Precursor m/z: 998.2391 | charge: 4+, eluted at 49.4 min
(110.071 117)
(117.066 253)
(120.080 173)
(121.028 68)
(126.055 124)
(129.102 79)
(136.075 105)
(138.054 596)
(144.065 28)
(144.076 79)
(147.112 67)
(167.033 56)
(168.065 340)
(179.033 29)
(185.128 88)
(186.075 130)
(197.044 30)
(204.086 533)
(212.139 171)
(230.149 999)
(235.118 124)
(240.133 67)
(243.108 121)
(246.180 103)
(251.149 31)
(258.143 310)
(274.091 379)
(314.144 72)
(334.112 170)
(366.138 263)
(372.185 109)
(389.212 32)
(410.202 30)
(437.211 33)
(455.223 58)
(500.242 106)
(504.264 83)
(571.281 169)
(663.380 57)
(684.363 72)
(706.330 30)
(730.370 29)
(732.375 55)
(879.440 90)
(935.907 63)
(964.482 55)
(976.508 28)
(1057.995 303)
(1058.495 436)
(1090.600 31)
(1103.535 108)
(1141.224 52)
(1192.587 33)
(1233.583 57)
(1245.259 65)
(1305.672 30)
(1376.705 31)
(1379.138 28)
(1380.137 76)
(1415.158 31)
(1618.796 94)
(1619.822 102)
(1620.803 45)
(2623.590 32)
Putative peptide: [Carbamidomethyl]-SLNQALLDLHALGSAQADPHLC[Carbamidomethyl]DFLESHFLDEEVK
Conf.: 35%
Measured neutral mass: 3988.927 Da
Identified fragments: immonium H at 110.071, a1 at 117.066, immonium F at 120.080, y1-H2O at 129.102, y1 at 147.112, a2 at 230.149, b2-H2O at 240.133, y2 at 246.180, b2 at 258.143, internal NQA at 314.144, b3 at 372.185, internal DLHA at 437.211, b4 at 500.242, y4 at 504.264, b5 at 571.281, b6 at 684.363, y6 at 732.375, y7 at 879.440, y17^2 at 1057.995, y17^2 M+1 at 1058.495, y9 at 1103.535, y24^2 at 1379.138

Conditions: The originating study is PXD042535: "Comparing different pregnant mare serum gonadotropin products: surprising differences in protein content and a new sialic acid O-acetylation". Sampled organism(s): Equus caballus. Conditions of this sample: material: pregnant mare serum gonadotropin product; product: company B. For digestion, trypsin was used. Tandem mass spectra were obtained on Q Exactive.